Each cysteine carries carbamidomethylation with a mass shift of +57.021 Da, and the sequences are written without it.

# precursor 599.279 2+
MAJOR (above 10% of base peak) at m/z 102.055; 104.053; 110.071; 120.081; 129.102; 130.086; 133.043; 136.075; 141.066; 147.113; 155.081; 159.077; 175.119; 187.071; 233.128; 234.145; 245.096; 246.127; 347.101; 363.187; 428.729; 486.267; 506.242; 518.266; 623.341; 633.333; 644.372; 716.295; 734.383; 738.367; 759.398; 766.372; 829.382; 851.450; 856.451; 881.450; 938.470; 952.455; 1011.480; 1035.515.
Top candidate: ADCIDFLESK, firm
Explained intensity: 43%
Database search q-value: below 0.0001
Assignments: [(738.367, "y6+"), (129.102, "y1-H2O+"), (133.043, "C(cam) immonium"), (851.450, "y7+"), (120.081, "F immonium"), (147.113, "y1+"), (347.101, "b3+"), (234.145, "y2+"), (1011.480, "y8+"), (187.071, "b2+"), (623.341, "y5+"), (159.077, "a2+"), (130.086, "y1-NH3+"), (506.242, "y8++"), (363.187, "y3+"), (102.055, "E immonium")]

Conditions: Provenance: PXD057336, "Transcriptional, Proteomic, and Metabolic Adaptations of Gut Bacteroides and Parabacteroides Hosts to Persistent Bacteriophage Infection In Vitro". Protease for the digest: trypsin. Note that the data were acquired on Orbitrap Exploris 480 with HCD fragmentation.